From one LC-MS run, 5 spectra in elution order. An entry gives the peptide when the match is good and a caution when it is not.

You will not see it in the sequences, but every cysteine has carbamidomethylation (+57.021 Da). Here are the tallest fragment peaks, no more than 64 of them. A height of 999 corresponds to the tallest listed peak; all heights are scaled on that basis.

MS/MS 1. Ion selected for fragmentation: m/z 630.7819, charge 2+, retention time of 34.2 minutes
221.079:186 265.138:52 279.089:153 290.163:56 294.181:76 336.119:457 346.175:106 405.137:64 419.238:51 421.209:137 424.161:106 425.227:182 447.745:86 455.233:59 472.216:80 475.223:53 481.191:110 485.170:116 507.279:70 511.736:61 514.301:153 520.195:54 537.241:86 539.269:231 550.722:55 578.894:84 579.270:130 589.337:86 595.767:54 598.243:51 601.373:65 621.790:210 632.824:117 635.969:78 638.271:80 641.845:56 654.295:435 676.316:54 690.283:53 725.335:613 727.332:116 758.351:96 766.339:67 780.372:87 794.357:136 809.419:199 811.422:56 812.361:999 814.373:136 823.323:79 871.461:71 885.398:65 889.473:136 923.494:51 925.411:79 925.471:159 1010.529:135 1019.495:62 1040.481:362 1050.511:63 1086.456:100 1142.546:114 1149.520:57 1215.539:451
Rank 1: GYDLSAN[Deamidated]NMFK
Reliability: 95%
Lower-ranked matches: GYDLSANN[Deamidated]MFK - 5%
Ions assigned (first sequence):
mz,ion
294.181,y2
336.119,b3
425.227,y3
511.736,y9-18^2+
539.269,y4
621.790,p-18^2+
654.295,y5
725.335,y6
794.357,y7-18
812.361,y7
1040.481,y9

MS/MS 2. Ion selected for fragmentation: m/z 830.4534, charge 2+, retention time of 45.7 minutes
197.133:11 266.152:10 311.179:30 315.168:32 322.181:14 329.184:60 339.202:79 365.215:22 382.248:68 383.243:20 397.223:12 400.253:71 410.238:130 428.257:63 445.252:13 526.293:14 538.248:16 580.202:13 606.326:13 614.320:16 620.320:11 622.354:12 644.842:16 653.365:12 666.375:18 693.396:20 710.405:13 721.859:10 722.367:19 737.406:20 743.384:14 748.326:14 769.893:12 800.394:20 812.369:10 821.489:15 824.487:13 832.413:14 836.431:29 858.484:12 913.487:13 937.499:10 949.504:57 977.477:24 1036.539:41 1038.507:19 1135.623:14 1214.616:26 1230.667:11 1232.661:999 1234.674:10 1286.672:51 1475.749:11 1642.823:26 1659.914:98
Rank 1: GLASVPVSLNAIYAER
Reliability: 90%
Ions assigned:
mz,ion
311.179,b4-18
315.168,SLN internal
329.184,b4
410.238,b5-18
428.257,b5
666.375,y12^2+
693.396,b8-18
824.487,b9
836.431,y7
949.504,y8
1036.539,y9
1135.623,y10
1232.661,y11
1659.914,p

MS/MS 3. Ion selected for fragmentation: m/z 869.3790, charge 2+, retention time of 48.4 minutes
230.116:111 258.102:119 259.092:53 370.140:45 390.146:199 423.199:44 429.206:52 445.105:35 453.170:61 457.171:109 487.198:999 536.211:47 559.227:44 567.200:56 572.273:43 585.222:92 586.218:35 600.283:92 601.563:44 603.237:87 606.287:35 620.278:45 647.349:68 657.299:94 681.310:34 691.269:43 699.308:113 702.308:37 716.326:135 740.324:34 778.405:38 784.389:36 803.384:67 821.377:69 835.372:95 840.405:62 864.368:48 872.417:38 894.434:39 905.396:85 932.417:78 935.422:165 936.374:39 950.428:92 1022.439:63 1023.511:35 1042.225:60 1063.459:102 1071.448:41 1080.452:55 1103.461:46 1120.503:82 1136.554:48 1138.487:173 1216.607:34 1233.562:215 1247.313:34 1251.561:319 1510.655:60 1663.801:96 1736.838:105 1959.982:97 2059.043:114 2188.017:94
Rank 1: GGTDGSQLSFMGLPCPN
Reliability: 99%
Ions assigned:
mz,ion
230.116,y2
370.140,b5-18
390.146,y3
457.171,b6-18
487.198,y4
585.222,b7-18
586.218,b7-17
600.283,y5
603.237,b7
657.299,y6
699.308,b8-17
716.326,b8
932.417,b10-18
935.422,y8
950.428,b10
1022.439,y9
1063.459,b11-18
1138.487,b12
1233.562,b13-18
1251.561,b13

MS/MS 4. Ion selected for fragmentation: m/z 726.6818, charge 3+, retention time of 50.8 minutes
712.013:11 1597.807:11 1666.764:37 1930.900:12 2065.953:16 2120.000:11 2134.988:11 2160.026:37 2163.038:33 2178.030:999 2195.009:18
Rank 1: unidentified

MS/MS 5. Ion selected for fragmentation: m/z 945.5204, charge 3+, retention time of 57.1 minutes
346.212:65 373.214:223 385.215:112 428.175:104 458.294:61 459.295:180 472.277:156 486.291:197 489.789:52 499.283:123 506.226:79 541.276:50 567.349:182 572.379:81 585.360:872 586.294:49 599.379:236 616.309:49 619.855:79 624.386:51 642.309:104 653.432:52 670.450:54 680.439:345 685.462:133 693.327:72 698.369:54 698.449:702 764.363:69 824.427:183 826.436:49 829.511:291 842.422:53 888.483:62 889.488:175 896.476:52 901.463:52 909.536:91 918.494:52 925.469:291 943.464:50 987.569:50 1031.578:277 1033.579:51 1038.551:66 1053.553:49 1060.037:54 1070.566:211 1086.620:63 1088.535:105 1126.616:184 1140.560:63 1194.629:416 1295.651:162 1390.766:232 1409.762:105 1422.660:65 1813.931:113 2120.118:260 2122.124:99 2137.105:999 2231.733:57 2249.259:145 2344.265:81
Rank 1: LVTSALIPNTDITSLTYSN[Deamidated]GSLIIGAAK
Reliability: 90%
Ions assigned:
mz,ion
346.212,y4
428.175,PNTD internal
459.295,y5
472.277,b5
567.349,b6-18
572.379,y6
585.360,b6
642.309,PNTDIT internal
670.450,a7
680.439,b7-18
685.462,y7
698.449,b7
829.511,y9
909.536,b9
1031.578,y11
1060.037,y21-18^2+
1194.629,y12
1390.766,y14-18
1409.762,b14-17
2120.118,y21-17
2137.105,y21

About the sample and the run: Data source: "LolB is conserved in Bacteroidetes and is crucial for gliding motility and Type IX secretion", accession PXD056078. Sample: Flavobacterium johnsoniae. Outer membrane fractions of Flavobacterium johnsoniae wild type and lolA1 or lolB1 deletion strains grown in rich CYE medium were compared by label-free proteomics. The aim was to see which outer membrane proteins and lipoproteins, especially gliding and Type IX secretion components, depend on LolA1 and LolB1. The peptides result from digestion with trypsin. The data come from timsTOF Pro.